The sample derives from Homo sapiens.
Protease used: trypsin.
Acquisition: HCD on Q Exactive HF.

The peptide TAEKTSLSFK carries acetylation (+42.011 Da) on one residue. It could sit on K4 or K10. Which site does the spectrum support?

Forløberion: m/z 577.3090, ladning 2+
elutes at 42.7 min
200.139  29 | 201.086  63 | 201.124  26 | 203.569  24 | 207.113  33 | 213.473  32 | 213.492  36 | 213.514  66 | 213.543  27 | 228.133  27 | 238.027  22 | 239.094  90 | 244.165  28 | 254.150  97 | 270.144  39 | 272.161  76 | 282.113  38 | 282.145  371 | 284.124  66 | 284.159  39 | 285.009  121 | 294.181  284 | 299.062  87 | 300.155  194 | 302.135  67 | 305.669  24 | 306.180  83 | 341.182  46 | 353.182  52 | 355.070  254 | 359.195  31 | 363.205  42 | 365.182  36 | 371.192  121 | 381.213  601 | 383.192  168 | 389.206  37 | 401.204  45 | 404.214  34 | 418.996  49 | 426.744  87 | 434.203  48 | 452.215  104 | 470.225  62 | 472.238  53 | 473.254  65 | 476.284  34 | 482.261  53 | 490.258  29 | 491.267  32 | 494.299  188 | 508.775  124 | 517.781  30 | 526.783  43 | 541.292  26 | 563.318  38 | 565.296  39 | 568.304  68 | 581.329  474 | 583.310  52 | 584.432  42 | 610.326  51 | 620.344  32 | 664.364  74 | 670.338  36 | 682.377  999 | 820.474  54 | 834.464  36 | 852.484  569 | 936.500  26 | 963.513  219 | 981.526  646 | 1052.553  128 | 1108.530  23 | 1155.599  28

Localization to K4 is in line with y3 at 381.213, y5 at 581.329 and y6 at 682.377; localization to K10 is not. Site assignment: K4 (TAEK[Acetyl]TSLSFK).

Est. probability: 99%
Fragment ions:
y2 +FK 294.181
y3 +S 381.213
y4 +L 494.299
y5 +S 581.329
y6 +T 682.377
y7 +K[Acetyl] 852.484
y7^2+ 426.744
y8 +E 981.526
y8^2+ 491.267
y9 +A 1052.553
y9^2+ 526.783
b3 +TAE 302.135
b4 +K[Acetyl] 472.238
y3-18 363.205
y4-18 476.284
y5-18 563.318
y6-18 664.364
y7-18 834.464
y8-18 963.513
y8-18^2+ 482.261
y9-18^2+ 517.781
b3-18 284.124
precursor-18^2+ 568.304
int AE 201.086
int SL 201.124
int K[Acetyl]T-28 244.165
int K[Acetyl]T-18 254.150
int K[Acetyl]T 272.161
int EK[Acetyl]-18 282.145
int EK[Acetyl] 300.155
int K[Acetyl]TS-18 341.182
int AEK[Acetyl]-18 353.182
int K[Acetyl]TS 359.195
int AEK[Acetyl] 371.192
int EK[Acetyl]T-18 383.192
int TSLS 389.206
int EK[Acetyl]T 401.204